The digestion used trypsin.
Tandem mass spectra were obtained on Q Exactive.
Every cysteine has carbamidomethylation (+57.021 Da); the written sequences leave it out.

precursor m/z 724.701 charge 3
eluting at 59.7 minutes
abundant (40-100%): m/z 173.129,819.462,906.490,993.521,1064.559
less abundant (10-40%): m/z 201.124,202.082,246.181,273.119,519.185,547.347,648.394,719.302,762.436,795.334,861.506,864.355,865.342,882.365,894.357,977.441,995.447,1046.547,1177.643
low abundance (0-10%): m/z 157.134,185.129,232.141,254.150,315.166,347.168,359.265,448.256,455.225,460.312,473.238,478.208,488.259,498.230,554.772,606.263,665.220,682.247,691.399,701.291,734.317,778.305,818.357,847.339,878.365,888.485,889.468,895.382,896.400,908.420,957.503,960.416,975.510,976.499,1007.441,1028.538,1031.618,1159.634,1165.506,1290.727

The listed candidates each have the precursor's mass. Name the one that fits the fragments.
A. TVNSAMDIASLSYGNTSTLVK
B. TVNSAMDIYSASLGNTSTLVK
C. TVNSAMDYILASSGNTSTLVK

Option: C; peptide: TVNSAMDYILASSGNTSTLVK. Counting the matched b and y ions gives 11 for A, 13 for B and 18 for C.

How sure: 0.99
Ion assignments:
* 157.134 = internal-LA-CO
* 173.129 = a2
* 185.129 = internal-LA
* 201.124 = b2
* 202.082 = internal-NS
* 246.181 = y2
* 273.119 = internal-NSA
* 315.166 = b3
* 359.265 = y3
* 455.225 = b5-H2O
* 460.312 = y4
* 473.238 = b5
* 488.259 = y10-H2O(2+)
* 547.347 = y5
* 648.394 = y6
* 701.291 = b7-H2O
* 719.302 = b7
* 762.436 = y7
* 819.462 = y8
* 864.355 = b8-H2O
* 865.342 = b8-NH3
* 882.365 = b8
* 888.485 = y9-H2O
* 889.468 = y9-NH3
* 906.490 = y9
* 975.510 = y10-H2O
* 976.499 = y10-NH3
* 977.441 = b9-H2O
* 993.521 = y10
* 995.447 = b9
* 1046.547 = y11-H2O
* 1064.559 = y11
* 1159.634 = y12-H2O
* 1177.643 = y12
* 1290.727 = y13